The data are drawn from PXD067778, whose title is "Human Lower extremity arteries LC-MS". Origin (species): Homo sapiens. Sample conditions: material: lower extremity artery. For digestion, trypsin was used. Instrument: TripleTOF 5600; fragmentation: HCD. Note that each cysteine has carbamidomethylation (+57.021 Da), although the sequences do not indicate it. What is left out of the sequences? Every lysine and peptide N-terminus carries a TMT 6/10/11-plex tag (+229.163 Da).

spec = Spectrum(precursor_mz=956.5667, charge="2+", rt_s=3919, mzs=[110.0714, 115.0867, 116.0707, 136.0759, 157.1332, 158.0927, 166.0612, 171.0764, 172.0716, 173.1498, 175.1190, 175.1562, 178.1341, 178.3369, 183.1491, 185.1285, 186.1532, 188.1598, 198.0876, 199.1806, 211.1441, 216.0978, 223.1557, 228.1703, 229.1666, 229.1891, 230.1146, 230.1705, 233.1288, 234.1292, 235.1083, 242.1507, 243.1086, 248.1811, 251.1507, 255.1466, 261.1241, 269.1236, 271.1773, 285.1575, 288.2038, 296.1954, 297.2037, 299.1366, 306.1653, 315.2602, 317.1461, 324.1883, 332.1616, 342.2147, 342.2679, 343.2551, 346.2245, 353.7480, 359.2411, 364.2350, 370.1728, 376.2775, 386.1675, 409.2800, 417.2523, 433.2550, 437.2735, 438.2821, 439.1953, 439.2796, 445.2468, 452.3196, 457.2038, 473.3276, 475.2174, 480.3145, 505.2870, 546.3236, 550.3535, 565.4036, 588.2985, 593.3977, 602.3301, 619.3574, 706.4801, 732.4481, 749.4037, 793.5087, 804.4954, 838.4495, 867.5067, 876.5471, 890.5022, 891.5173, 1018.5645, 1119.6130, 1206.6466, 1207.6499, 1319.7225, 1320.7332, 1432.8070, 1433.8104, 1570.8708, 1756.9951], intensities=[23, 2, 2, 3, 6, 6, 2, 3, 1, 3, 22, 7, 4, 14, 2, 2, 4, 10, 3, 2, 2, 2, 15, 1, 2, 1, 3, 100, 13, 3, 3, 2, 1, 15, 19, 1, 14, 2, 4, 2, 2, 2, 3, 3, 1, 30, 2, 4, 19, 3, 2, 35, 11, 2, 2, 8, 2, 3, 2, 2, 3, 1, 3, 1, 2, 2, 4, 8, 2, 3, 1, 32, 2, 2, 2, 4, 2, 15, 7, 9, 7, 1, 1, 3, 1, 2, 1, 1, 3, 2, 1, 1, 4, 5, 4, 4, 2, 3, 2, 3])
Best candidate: IHLISTQSAIPYALR
Probability: 0.99
Modified residues: only the fixed ones; Calculated mass: 1911.1145 Da; Error: +2.3 ppm; Share of listed intensity explained: 62%; Cleavages seen: 12 of 14; Protein match: Fibrinogen gamma chain (FGG, P02679); Organism: Homo sapiens; Observed mass: 1911.119 Da
Explained peaks: 175.12 y1, 288.20 y2, 359.24 y3, 619.36 y5, 732.45 y6, 890.50 y8, 1018.56 y9, 1119.61 y10, 1206.65 y11, 1319.72 y12, 1432.81 y13, 343.26 b1, 480.31 b2, 593.40 b3, 706.48 b4, 793.51 b5, 158.09 y1-NH3, 271.18 y2-NH3, 342.21 y3-NH3, 602.33 y5-NH3, 876.55 b6-H2O, 546.32 b8-H2O++, 315.26 a1, 452.32 a2, 565.40 a3, 299.14 int. STQ-H2O, 317.15 int. STQ, 332.16 int. PYA, 364.24 int. HLI, 445.25 int. AIPY, 110.07 imm H, 136.08 imm Y, 230.17 cleaved tag, 1207.65 y11 isotope, 1320.73 y12 isotope, 1433.81 y13 isotope